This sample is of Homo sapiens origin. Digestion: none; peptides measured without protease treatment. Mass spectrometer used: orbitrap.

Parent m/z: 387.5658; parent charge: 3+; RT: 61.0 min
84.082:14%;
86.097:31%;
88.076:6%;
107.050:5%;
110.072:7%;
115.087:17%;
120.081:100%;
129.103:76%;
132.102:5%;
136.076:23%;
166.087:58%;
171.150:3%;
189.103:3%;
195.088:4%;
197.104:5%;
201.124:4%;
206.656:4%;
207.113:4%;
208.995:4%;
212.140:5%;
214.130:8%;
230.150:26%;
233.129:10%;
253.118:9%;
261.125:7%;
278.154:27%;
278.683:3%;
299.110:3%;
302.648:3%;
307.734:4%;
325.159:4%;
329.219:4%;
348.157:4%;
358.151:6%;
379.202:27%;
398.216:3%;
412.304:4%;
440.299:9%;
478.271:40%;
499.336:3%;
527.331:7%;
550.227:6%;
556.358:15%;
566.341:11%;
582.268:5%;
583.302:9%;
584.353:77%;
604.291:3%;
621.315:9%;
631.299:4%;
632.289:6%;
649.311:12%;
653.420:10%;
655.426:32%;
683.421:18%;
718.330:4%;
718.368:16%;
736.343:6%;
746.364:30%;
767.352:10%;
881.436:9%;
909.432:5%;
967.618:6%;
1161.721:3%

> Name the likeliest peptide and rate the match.
GRILSGVVTKM
Posterior probability: 0.99

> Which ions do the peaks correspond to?
584.35: b6; 478.27: y4; 655.43: a7; 86.10: L/I immonium; 278.15: y2; 379.20: y3; 683.42: b7; 556.36: a6; 84.08: K-NH3 immonium; 566.34: b6-H2O; 440.30: b4; 214.13: b2; 261.13: y2-NH3; 527.33: b5; 212.14: b4-NH3++; 197.10: b2-NH3; 412.30: a4; 329.22: int(VTK); 499.34: a5